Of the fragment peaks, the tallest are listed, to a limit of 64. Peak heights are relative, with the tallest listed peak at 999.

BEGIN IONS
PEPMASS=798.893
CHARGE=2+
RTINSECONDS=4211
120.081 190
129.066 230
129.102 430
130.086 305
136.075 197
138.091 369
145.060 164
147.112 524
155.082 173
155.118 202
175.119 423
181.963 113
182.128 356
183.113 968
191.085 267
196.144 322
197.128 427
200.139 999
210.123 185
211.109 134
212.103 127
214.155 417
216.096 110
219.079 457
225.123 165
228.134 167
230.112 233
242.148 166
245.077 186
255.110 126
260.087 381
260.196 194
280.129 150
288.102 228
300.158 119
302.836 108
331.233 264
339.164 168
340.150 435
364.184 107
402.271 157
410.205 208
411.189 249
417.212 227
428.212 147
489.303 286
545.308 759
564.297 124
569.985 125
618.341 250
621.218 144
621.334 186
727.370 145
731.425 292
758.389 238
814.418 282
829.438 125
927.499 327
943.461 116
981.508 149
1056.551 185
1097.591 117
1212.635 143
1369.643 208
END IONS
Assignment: QVSGDESYLESAALK (confident)
Explained intensity: 34%
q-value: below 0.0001
Protein: Outer membrane protein assembly factor BamC (nlpB, B4EY77)
Location: 34-48
Organism: Proteus mirabilis
Order not shown by the fragments: Q1-V2, S3-E6, S7-Y8
What each peak is:
129.102	y1-H2O
130.086	y1-NH3
136.075	immonium Y
147.112	y1
200.139	a2
210.123	b2-H2O
211.109	b2-NH3
212.103	int. SAA-H2O
228.134	b2
230.112	int. SAA
260.087	int. SGD
260.196	y2
331.233	y3
364.184	int. SYL
402.271	y4
489.303	y5
618.341	y6
731.425	y7
981.508	y9
1369.643	y13
Probable second peptide in the scan: QIDAILNAHGAQAFK [z=2] - b2 242.148, b4 428.212, y6 621.334, y7 758.389, y10 1056.551

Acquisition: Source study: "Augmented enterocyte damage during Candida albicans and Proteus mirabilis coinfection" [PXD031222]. Organisms in this study: Candida albicans and Proteus mirabilis HI4320. Sample conditions: strain: HI4320; medium: KBM cell culture medium; treatment: none (unconditioned medium); time: 5 h. For digestion, trypsin was used. Instrument | Q Exactive HF.